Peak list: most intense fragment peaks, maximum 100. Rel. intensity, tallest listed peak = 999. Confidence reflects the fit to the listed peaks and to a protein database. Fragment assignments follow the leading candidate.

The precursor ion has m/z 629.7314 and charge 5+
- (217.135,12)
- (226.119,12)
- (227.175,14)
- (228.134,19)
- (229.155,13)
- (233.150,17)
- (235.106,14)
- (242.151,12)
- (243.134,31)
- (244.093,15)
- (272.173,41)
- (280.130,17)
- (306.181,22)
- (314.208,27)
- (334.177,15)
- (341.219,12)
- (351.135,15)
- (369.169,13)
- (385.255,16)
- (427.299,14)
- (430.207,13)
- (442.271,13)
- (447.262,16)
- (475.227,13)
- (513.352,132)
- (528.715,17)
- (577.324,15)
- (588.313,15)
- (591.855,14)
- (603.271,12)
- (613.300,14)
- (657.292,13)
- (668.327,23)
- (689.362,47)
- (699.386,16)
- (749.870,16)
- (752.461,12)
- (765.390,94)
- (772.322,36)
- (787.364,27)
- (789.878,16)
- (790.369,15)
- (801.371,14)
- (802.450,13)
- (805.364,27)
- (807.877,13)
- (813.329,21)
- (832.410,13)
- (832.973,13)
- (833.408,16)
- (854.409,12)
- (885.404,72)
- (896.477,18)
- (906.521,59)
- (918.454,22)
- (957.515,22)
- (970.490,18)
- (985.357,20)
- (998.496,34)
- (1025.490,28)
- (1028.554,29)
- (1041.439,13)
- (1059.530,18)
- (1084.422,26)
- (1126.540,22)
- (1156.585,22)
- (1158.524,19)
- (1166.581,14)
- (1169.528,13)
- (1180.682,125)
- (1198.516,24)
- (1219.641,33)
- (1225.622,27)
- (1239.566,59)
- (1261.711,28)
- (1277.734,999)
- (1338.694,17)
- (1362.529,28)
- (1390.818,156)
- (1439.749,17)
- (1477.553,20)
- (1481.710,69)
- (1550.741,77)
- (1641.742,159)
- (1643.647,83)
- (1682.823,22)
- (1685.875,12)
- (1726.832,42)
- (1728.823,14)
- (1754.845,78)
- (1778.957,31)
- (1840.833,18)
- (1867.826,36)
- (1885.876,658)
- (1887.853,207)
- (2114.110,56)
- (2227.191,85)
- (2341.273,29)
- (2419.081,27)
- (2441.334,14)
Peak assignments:
385.255 y3 +PLR
513.352 y4 +K
1180.682 y10
1277.734 y11 +P
1390.818 y12 +L
752.461 y13++ +I
957.515 y16++ +LD[Cation:Na]C[Carbamidomethyl]
2114.110 y18 +EA
2227.191 y19 +L
2441.334 y21 +TL
603.271 b7
805.364 b9 +TT
918.454 b10 +L
1481.710 b15
1641.742 b16 +C[Carbamidomethyl]
306.181 y5-NH3++
226.119 b2-H2O
787.364 b9-H2O
227.175 internal LL
243.134 internal LE
Hits:
1) KDGSASGTTLLEALDC[Carbamidomethyl]ILPPTRPTDKPLR with a sodium ion in place of a proton (+21.982 Da); the site is not settled (low)
Neutral mass: 3143.621 Da

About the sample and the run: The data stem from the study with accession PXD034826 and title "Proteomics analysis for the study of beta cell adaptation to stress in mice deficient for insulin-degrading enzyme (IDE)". Organism: Mus musculus. The proteins underwent trypsin digestion. Source instrument: timsTOF. The software merged each recognised isotope cluster into one peak at charge 1.